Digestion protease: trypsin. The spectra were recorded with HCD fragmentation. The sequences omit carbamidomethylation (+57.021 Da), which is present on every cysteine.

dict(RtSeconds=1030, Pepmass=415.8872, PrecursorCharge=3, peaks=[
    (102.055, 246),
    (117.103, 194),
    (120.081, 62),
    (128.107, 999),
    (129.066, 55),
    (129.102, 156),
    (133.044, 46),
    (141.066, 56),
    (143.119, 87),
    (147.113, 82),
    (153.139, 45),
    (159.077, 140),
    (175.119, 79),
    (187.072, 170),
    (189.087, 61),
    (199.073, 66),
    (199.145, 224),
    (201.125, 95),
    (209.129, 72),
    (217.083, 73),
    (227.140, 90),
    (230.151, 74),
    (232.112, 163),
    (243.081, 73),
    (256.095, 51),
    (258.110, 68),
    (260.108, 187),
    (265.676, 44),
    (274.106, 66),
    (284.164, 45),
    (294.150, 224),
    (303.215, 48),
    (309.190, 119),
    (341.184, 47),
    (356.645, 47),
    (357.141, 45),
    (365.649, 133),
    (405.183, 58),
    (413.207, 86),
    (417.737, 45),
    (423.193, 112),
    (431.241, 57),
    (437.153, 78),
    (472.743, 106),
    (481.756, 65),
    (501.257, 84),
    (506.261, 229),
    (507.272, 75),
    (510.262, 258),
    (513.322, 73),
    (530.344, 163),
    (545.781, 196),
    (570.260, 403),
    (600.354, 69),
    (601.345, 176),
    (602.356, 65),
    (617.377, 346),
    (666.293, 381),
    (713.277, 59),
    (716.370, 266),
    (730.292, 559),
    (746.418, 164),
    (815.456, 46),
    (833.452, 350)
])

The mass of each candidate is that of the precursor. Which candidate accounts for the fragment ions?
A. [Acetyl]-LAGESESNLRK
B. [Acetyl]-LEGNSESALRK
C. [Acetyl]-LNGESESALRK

Answer A: [Acetyl]-LAGESESNLRK.

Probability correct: 99%
Marked peaks: 147.113 is y(1) | 303.215 is y(2) | 530.344 is y(4) | 265.676 is y(4) 2+ | 617.377 is y(5) | 309.190 is y(5) 2+ | 746.418 is y(6) | 833.452 is y(7) | 481.756 is y(8) 2+ | 510.262 is y(9) 2+ | 545.781 is y(10) 2+ | 227.140 is b(2) | 284.164 is b(3) | 413.207 is b(4) | 129.102 is y(1)-H2O | 513.322 is y(4)-NH3 | 600.354 is y(5)-NH3 | 472.743 is y(8)-H2O 2+ | 501.257 is y(9)-H2O 2+ | 209.129 is b(2)-H2O | 128.107 is a(1) | 199.145 is a(2) | 129.066 is AG internal | 159.077 is GE-CO internal | 187.072 is GE internal | 189.087 is ES-CO internal | 199.073 is ES-H2O internal | 217.083 is ES internal | 256.095 is GES-H2O internal | 258.110 is AGE internal | 274.106 is GES internal | 102.055 is immonium E